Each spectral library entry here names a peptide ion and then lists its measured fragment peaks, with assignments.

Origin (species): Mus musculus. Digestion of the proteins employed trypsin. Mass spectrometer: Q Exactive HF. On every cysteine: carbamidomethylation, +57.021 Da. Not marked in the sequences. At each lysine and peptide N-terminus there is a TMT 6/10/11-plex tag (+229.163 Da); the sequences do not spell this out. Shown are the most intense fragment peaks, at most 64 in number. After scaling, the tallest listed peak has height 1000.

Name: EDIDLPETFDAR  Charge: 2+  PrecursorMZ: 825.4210
246.157/1000 [y2]  702.353/597 [b4]  474.242/357 [b2]  948.481/286 [y8]  815.438/258 [b5]
175.119/235 [y1]  230.171/180 [tag ion]  835.399/118 [y7]  359.214/102 [b1]  1176.593/90 [y10]
609.300/88 [y5]  158.093/81 [y1-NH3]  587.326/78 [b3]  1493.699/70  1495.697/65
227.103/65 [PE internal]  331.219/60 [a1]  816.431/59  120.082/57 [immonium F]  1404.662/55
1041.529/53 [b7]  328.151/50 [PET internal]  229.130/50 [y2-NH3]  310.141/48 [PET-H2O internal]  1492.702/42
590.246/39 [PETFD internal]  114.067/36  787.444/23 [a5]  112.088/21 [immonium R-NH3]  344.159/21 [y3-NH3]
133.086/21  157.109/20 [y1-H2O]  818.374/19 [y7-NH3]  572.238/19  115.087/18
931.461/17 [y8-NH3]  701.347/17  228.146/17 [y2-H2O]  401.167/16  401.191/15
604.351/15  287.151/15  402.256/15  775.366/15  630.368/14
738.341/14 [y6]  186.125/14  243.123/14  120.495/13  116.071/13
175.157/12  152.725/12  249.125/12 [TF internal]  314.698/12
Estimated probability: 99%

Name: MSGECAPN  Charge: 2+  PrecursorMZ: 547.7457
230.114/1000 [y2]  292.931/889  230.171/450 [tag ion]  766.345/340 [a5]  634.309/333 [b4]
794.340/284 [b5]  100.113/232  248.182/225  175.119/216  213.088/199 [y2-NH3]
216.933/167  703.329/164  837.382/155 [a6]  199.145/141  361.212/128 [b1]
116.071/110  112.087/109  133.061/105 [y1]  505.266/97 [b3]  244.981/92
112.113/89  133.044/80 [immonium C(cam)]  501.948/73  366.913/73  448.243/70 [b2]
606.313/68 [a4]  110.072/63  158.093/61  310.942/60  227.140/60
538.280/58  329.239/56  720.381/55  102.056/54 [immonium E]  359.168/53
136.076/51  188.160/49  209.129/48  245.181/48  865.375/48 [b6]
358.229/47  324.903/47  200.955/46  262.152/45  935.523/41
532.782/41  115.087/30  376.277/30  175.157/28  226.971/28
937.499/27  290.916/27  333.216/26 [a1]  891.449/26  936.514/26
763.372/25  532.281/25  400.862/24  296.162/24  120.081/24
217.958/23  529.305/22  477.736/22  938.520/22
Estimated probability: 99%

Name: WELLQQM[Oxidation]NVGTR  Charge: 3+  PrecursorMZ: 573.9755
545.294/1000 [b2]  658.378/923 [b3]  771.462/310 [b4]  333.189/299 [y3]  101.072/287 [immonium Q]
757.397/235 [y7-CH4SO]  230.171/225 [tag ion]  175.119/222 [y1]  629.338/209 [y6-CH4SO]  411.145/143
413.158/121  630.383/119 [a3]  432.257/119 [y4]  885.456/115 [y8-CH4SO]  740.370/111
416.253/110 [b1]  868.430/102  517.299/93 [a2]  899.520/88 [b5]  162.090/83
343.091/77  158.093/73 [y1-NH3]  851.405/72  240.098/66  693.335/65 [y6]
821.397/61 [y7]  164.096/60  404.121/56  343.256/56  316.163/53 [y3-NH3]
256.150/53  119.994/51  529.276/51 [y5-NH3]  195.077/50  255.145/48
276.167/47 [y2]  175.157/45  743.464/45 [a4]  242.150/42 [LQ internal]  186.124/42
112.088/41 [immonium R-NH3]  259.153/41  657.376/39  370.196/37  788.486/37
254.126/37  434.226/37  304.061/36  146.093/35  544.290/34
388.256/34 [a1]  466.226/33 [y8-H2O^2]  115.087/32  212.104/32  402.195/32 [y7-H2O^2]
342.094/31  198.088/29  314.088/29  315.260/29  239.115/29
287.058/29  298.151/28  286.051/27  261.043/27
Estimated probability: 99%

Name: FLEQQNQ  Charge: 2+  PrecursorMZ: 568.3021
619.367/1000 [b3]  377.240/959 [b1]  490.324/921 [b2]  230.171/736 [tag ion]  101.072/422 [immonium Q]
147.077/393 [y1]  747.425/329 [b4]  226.083/280  240.099/270  244.093/245 [y2-NH3]
227.067/217  349.245/212 [a1]  591.372/212 [a3]  636.393/203  462.329/180 [a2]
102.056/174 [immonium E]  218.114/154  310.104/143  337.115/137  719.431/135 [a4]
338.100/129  261.120/128 [y2]  517.319/124  301.245/123  764.453/122
270.157/119  104.071/110  133.061/101  185.056/98  202.082/92
685.410/91  875.483/87 [b5]  403.125/85  209.056/83  472.275/83
132.066/81  501.324/79  786.460/78  181.061/77  243.109/75 [y2-H2O]
729.412/71 [b4-H2O]  376.276/67  175.120/64  489.321/63  329.239/63
199.072/61  355.125/58  354.141/58  731.345/57  430.287/57
448.146/56  343.255/55  188.160/53  371.168/53 [y3-H2O]  176.160/51
179.049/51  847.485/51 [a5]  159.101/51  400.277/49  449.131/49
292.094/48  286.151/48  136.040/48  768.445/46
Estimated probability: 98%

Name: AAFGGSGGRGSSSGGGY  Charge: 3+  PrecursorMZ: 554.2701
136.076/1000 [immonium Y]  182.082/700 [y1]  230.171/486 [tag ion]  165.055/454  239.103/257 [y2]
726.366/222  193.098/198  301.208/181 [b1]  372.246/168 [b2]  711.852/167 [b15^2]
248.181/159  697.853/142  119.050/126  740.360/121 [b16^2]  640.831/100
120.081/99 [immonium F]  175.119/91  123.045/88  519.313/86 [b3]  147.044/85
683.336/83 [b14^2]  597.315/78  273.213/77 [a1]  633.356/67 [b5]  110.072/43
112.087/43 [immonium R-NH3]  669.341/40  466.240/39  522.332/36  576.335/35 [b4]
388.175/32  376.276/32  115.087/32  522.846/32  1237.569/30
644.382/30  230.114/29  102.056/29  611.309/27 [b12^2]  477.322/27
515.766/27 [b10-NH3^2]  1030.534/27 [b10-NH3]  637.319/27  713.441/26  952.495/25
167.118/25  505.317/25  176.160/25  286.088/24  210.026/24
345.170/23  335.135/23 [y4-H2O]  344.251/22 [a2]  145.062/22 [GS internal]  188.161/21
293.598/21
Estimated probability: 99%